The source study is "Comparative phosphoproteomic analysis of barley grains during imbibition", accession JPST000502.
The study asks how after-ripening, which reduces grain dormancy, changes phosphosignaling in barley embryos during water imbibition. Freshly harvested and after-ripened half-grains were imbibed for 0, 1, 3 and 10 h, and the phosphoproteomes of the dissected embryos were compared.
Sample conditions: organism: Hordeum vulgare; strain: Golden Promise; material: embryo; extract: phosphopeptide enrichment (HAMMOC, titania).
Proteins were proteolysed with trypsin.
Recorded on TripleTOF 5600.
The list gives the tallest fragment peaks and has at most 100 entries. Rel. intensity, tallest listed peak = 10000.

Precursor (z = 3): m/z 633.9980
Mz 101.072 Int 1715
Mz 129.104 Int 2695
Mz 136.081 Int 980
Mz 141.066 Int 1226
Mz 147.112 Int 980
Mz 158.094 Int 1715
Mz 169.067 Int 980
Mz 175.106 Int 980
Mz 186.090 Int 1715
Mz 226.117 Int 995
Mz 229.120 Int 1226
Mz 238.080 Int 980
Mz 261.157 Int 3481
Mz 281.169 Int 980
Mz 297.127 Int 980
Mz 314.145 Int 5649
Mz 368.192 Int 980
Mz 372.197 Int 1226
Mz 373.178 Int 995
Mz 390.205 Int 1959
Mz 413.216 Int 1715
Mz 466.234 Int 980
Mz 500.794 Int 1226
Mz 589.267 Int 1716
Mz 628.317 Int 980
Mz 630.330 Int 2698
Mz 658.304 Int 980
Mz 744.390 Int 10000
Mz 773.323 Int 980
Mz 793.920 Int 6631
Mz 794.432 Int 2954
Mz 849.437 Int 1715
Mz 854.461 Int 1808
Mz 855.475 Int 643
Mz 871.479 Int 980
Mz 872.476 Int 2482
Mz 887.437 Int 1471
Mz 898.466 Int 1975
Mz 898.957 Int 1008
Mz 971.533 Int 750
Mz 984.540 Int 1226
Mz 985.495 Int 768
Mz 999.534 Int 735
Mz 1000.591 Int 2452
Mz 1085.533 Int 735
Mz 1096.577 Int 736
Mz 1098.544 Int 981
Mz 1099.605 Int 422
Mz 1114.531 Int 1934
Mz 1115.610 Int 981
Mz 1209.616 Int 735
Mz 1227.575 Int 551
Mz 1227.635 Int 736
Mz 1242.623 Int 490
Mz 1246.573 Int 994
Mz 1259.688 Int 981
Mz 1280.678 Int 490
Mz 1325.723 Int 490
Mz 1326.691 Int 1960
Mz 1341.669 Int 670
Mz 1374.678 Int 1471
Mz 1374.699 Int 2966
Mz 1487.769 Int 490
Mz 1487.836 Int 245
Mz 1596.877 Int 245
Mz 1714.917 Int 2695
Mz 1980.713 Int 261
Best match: NAQVLDGSDIRELVENK [very high, 99%]
Modifications: none
Matched intensity: 54%
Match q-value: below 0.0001
Order taken from the database: N1-A2, G7-S8, I10-V14
Annotation:
y1: 147.11
y2: 261.16
y3: 390.21
y8: 1000.59
y8(2+): 500.79
y9: 1115.61
y11(2+): 630.33
y12: 1374.68
y13: 1487.77
y13(2+): 744.39
y14(2+): 793.92
y15: 1714.92
b2: 186.09
b3: 314.15
b4: 413.22
y1-18: 129.10
y3-17: 373.18
y11-17: 1242.62
y15-17(2+): 849.44
a2: 158.09
parent-17(3+): 628.32
int. LD: 229.12
immonium Q: 101.07